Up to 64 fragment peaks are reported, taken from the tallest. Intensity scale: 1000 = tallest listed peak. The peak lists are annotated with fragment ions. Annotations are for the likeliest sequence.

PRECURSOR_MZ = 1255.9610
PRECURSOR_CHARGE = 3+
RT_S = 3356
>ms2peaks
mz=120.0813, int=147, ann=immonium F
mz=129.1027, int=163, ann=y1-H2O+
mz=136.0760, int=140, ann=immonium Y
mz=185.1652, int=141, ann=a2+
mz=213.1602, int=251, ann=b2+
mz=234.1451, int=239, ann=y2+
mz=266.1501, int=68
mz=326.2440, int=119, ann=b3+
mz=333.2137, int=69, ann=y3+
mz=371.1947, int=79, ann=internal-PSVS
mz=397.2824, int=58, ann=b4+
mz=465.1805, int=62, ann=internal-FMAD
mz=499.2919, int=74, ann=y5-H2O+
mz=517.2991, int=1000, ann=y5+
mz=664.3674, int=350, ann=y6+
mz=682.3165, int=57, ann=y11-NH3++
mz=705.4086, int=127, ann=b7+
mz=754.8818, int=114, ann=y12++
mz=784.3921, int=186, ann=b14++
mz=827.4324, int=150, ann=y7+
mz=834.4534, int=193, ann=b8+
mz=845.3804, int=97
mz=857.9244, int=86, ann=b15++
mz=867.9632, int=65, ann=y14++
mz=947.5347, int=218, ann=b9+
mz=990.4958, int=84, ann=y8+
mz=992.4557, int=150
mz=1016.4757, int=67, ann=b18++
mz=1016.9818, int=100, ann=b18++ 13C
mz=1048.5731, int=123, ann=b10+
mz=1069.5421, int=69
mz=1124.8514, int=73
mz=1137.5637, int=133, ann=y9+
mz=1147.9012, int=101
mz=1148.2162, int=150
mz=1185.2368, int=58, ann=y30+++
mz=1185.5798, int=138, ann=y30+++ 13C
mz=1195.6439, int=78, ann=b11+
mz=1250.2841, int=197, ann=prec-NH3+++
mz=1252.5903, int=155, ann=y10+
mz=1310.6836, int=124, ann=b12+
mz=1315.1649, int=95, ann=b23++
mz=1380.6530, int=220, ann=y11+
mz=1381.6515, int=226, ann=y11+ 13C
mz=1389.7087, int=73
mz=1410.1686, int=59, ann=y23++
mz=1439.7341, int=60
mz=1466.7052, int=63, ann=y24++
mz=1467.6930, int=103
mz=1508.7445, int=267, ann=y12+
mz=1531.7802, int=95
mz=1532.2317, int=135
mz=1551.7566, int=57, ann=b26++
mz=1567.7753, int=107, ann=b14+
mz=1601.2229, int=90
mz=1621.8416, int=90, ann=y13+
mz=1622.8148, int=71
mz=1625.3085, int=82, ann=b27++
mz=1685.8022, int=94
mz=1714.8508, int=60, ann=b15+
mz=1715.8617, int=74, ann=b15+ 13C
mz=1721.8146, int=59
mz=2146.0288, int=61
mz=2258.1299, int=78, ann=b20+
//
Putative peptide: IVIAGNHELTFDQEFMADLIKQDFYYFPSVSK, 99%
Mods: none
Calculated monoisotopic mass: 3764.8436 Da
Precursor mass error: +4.7 ppm
Explained intensity: 82%
Backbone bonds with an ion: 23 of 31
Residues the ladder does not order: I1-V2, G5-H7, Q13-E14, M16-D18, P28-S29, S31-K32

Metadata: Taxonomy: Homo sapiens. Proteins were subjected to digestion with trypsin. Fragmentation technique: HCD.